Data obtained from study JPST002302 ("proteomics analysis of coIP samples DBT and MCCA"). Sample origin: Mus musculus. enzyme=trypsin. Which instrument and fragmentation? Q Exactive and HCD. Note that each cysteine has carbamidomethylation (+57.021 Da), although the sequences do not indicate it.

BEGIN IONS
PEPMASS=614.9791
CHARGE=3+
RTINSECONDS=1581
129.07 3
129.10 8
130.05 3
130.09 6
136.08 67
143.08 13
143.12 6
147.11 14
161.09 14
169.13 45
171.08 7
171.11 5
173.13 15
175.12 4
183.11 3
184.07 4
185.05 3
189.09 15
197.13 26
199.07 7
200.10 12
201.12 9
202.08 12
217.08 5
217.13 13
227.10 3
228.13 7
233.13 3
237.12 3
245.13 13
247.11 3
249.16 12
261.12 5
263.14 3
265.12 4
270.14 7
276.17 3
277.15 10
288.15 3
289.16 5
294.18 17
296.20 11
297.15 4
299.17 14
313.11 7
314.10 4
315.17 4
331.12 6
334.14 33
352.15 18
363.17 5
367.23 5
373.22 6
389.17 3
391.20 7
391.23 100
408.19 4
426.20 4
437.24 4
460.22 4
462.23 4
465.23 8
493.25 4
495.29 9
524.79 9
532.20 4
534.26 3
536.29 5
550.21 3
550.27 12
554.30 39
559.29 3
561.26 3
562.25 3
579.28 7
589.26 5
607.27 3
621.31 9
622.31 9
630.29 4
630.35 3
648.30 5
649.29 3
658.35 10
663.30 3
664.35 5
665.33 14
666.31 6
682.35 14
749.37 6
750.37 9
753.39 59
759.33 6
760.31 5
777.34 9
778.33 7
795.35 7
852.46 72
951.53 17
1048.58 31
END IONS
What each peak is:
  147.11 y1 +K
  294.18 y2 +F
  391.23 y3 +P
  554.30 y4 +Y
  682.35 y5 +Q
  753.39 y6 +A
  852.46 y7 +V
  951.53 y8 +V
  1048.58 y9 +P
  524.79 y9(2+)
  189.09 b2 +ST
  352.15 b3 +Y
  465.23 b4 +L
  579.28 b5 +N
  795.35 b7 +SE
  129.10 y1-H2O
  130.09 y1-NH3
  276.17 y2-H2O
  277.15 y2-NH3
  373.22 y3-H2O
  536.29 y4-H2O
  665.33 y5-NH3
  171.08 b2-H2O
  334.14 b3-H2O
  561.26 b5-H2O
  562.25 b5-NH3
  648.30 b6-H2O
  649.29 b6-NH3
  777.34 b7-H2O
  778.33 b7-NH3
  161.09 a2
  437.24 a4
  143.12 VA-CO internal
  169.13 PV-CO internal
  171.11 VA internal
  184.07 NS-H2O internal
  197.13 PV internal
  199.07 SE-H2O internal
  200.10 AQ internal
  202.08 NS internal
  217.08 SE internal
  217.13 PF-CO internal
  227.10 EP internal
  228.13 LN internal
  233.13 YP-CO internal
  237.12 TY-CO internal
  245.13 PF internal
  247.11 TY-H2O internal
  261.12 YP internal
  265.12 TY internal
  296.20 PVV internal
  297.15 LNS-H2O internal
  299.17 VAQ internal
  313.11 NSE-H2O internal
  315.17 LNS internal
  331.12 NSE internal
  363.17 AQY internal
  367.23 PVVA internal
  391.20 YLN internal
  408.19 YPF internal
  460.22 AQYP internal
  462.23 VAQY internal
  495.29 PVVAQ internal
  658.35 PVVAQY internal
  136.08 imm Y
Call: STYLNSEPVVAQYPFK (0.99)
Mods: none | Monoisotopic mass: 1841.9200 Da | Precursor error: -2.4 ppm | Intensity explained: 82% | Bonds covered: 13 of 15 | Measured neutral mass: 1841.915 Da
Probable co-eluting peptide: SISISVAGGGGGFGAAGGFGGR/3 at m/z 613.64, with y1 175.12, b2 201.12, b3 288.15, y3 289.16, y5 493.25, y6 550.27, y7 621.31, y9 749.37